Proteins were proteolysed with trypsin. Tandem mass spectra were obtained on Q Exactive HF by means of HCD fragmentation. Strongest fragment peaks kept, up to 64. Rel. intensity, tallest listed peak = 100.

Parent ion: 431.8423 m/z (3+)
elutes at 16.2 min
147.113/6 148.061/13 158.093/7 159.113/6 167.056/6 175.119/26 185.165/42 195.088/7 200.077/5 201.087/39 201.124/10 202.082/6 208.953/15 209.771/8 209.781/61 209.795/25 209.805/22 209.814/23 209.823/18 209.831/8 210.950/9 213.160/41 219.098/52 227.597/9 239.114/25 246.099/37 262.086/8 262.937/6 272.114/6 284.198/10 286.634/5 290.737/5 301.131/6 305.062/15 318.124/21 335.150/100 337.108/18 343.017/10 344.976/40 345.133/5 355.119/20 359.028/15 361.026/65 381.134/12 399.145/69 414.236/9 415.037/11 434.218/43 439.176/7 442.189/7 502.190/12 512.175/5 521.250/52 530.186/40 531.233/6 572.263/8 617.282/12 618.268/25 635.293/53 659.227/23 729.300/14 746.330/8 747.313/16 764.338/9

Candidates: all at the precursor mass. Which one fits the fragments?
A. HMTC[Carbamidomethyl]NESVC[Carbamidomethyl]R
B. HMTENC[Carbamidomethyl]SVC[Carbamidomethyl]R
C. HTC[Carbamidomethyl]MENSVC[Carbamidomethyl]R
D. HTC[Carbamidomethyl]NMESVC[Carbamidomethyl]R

Which one? C, HTC[Carbamidomethyl]MENSVC[Carbamidomethyl]R.

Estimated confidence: 99%
Marked peaks: 158.093: y1-NH3, 175.119: y1, 200.077: b3++, 202.082: internal-NS, 239.114: b2, 262.086: internal-TC[Carbamidomethyl], 318.124: y2-NH3, 335.150: y2, 381.134: b3-H2O, 399.145: b3, 434.218: y3, 502.190: a4, 512.175: b4-H2O, 521.250: y4, 530.186: b4, 617.282: y5-H2O, 618.268: y5-NH3, 635.293: y5, 659.227: b5, 746.330: y6-H2O, 747.313: y6-NH3, 764.338: y6